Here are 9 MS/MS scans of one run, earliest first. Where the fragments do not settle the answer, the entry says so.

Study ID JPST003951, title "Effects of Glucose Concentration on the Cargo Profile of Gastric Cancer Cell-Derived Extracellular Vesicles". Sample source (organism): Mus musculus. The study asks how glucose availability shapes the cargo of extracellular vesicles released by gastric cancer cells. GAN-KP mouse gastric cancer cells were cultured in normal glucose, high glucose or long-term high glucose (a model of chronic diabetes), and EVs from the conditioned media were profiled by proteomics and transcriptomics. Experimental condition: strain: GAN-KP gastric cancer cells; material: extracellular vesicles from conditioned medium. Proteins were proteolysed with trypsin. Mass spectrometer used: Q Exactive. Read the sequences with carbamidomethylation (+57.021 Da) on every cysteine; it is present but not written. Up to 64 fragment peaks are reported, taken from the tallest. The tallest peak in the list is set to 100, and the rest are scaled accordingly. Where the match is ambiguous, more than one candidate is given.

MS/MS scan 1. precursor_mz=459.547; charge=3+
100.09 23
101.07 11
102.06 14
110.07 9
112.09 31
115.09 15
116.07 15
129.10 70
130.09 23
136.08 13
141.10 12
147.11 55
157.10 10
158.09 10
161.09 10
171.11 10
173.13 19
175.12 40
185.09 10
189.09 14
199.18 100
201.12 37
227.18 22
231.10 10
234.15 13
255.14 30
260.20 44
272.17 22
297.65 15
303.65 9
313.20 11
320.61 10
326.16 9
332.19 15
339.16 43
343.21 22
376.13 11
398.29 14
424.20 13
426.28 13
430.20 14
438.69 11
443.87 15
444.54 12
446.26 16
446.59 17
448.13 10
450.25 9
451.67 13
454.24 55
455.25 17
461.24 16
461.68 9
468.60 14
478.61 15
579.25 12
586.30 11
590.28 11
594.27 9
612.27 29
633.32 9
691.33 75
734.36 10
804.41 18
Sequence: no confident match

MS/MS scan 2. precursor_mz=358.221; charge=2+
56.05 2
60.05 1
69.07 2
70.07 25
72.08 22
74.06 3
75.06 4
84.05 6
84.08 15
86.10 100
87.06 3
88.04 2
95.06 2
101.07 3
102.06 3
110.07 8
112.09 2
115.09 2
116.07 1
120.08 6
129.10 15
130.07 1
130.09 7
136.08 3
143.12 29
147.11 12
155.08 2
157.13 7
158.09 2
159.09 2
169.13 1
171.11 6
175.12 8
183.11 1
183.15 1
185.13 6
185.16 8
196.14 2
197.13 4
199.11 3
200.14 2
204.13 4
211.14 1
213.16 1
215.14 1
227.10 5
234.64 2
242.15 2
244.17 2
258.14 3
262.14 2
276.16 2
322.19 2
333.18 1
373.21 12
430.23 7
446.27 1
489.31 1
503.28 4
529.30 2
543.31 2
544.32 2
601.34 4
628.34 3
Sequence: no reliable match

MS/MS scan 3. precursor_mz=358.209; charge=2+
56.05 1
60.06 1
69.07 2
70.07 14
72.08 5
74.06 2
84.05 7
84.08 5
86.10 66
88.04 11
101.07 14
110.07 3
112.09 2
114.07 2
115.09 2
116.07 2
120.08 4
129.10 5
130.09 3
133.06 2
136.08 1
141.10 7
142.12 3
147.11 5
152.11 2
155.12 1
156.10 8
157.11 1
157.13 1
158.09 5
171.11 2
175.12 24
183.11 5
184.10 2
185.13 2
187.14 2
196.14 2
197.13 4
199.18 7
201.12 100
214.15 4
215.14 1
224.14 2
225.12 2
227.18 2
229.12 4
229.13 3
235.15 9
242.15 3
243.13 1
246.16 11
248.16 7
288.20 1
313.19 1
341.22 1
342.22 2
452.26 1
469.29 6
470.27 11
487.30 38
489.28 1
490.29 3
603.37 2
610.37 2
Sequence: unassigned

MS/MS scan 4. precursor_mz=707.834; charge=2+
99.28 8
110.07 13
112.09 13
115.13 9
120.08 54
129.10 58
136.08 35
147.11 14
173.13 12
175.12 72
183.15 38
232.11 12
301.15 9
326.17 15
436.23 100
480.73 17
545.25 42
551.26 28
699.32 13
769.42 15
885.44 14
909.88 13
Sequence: not identified

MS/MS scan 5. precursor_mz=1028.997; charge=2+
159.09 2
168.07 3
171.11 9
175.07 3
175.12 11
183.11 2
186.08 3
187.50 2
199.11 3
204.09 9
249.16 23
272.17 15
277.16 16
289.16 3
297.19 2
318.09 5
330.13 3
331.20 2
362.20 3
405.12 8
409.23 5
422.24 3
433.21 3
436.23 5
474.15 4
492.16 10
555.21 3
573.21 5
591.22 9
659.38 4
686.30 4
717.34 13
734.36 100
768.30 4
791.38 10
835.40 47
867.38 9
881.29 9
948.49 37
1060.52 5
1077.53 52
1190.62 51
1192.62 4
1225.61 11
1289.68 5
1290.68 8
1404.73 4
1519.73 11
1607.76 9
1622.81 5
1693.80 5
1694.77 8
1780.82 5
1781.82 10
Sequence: no peptide assigned

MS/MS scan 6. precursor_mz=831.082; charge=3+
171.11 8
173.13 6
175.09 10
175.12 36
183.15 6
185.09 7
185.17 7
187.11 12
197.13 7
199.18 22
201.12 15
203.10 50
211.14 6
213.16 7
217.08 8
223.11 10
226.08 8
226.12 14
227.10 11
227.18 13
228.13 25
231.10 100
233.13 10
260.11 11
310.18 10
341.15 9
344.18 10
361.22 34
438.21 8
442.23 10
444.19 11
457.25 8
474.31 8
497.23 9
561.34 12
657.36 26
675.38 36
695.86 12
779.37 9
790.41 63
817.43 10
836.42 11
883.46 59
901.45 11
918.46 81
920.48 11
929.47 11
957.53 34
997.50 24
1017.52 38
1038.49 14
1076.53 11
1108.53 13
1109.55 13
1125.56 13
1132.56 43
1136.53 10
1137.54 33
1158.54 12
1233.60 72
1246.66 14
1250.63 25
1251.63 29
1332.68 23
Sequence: TEIDKPSQMQVTDVQDNSISVR selected as M+1
Confidence: high
Monoisotopic mass: 2489.2068 Da
Peak labels:
171.11 8 unknown
173.13 6 internal-VT-CO
175.09 10 unknown
175.12 36 y1
183.15 6 unknown
185.09 7 internal-PS
185.17 7 unknown
187.11 12 internal-SV
197.13 7 unknown
199.18 22 unknown
201.12 15 internal-VT
203.10 50 a2
211.14 6 unknown
213.16 7 unknown
217.08 8 internal-TD
223.11 10 unknown
226.08 8 unknown
226.12 14 unknown
227.10 11 unknown
227.18 13 unknown
228.13 25 internal-QV
231.10 100 b2
233.13 10 unknown
260.11 11 internal-QM
310.18 10 unknown
341.15 9 unknown
344.18 10 b3
361.22 34 y3
438.21 8 unknown
442.23 10 unknown
444.19 11 internal-PSQM
457.25 8 unknown
474.31 8 y4
497.23 9 unknown
561.34 12 y5
657.36 26 y6-H2O
675.38 36 y6
695.86 12 unknown
779.37 9 unknown
790.41 63 y7
817.43 10 unknown
836.42 11 unknown
883.46 59 unknown
901.45 11 y8-NH3
918.46 81 y8
920.48 11 unknown
929.47 11 unknown
957.53 34 unknown
997.50 24 unknown
1017.52 38 y9
1038.49 14 unknown
1076.53 11 unknown
1108.53 13 unknown
1109.55 13 unknown
1125.56 13 unknown
1132.56 43 y10
1136.53 10 unknown
1137.54 33 unknown
1158.54 12 b10
1233.60 72 y11
1246.66 14 unknown
1250.63 25 unknown
1251.63 29 unknown
1332.68 23 y12

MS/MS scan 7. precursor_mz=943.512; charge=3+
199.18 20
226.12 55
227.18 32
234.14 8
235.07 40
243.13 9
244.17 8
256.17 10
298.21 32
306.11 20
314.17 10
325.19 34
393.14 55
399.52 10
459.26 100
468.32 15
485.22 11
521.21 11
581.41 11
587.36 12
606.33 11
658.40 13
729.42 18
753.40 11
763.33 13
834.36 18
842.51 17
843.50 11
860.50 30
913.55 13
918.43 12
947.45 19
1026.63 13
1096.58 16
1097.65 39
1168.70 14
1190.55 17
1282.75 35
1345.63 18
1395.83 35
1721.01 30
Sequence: unidentified

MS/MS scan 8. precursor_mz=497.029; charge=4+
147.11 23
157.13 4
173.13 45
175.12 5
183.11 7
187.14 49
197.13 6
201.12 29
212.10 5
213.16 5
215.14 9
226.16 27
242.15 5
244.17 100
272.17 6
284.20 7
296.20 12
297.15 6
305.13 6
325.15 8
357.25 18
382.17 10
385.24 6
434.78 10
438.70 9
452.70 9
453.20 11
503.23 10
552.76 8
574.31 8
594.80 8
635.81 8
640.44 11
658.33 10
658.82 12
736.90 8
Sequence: none found

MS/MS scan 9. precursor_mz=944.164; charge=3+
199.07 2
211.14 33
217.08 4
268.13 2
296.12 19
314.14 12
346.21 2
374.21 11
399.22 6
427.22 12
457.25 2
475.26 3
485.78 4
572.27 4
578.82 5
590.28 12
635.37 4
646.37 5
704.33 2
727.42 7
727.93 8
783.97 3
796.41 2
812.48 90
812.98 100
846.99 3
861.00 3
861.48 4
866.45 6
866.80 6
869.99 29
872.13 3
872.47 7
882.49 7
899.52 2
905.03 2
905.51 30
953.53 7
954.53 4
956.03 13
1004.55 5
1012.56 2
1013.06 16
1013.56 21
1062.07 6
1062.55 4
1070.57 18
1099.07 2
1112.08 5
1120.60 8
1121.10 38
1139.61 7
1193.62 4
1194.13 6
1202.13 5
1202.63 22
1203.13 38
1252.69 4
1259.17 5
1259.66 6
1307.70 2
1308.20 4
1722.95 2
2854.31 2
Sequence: not identified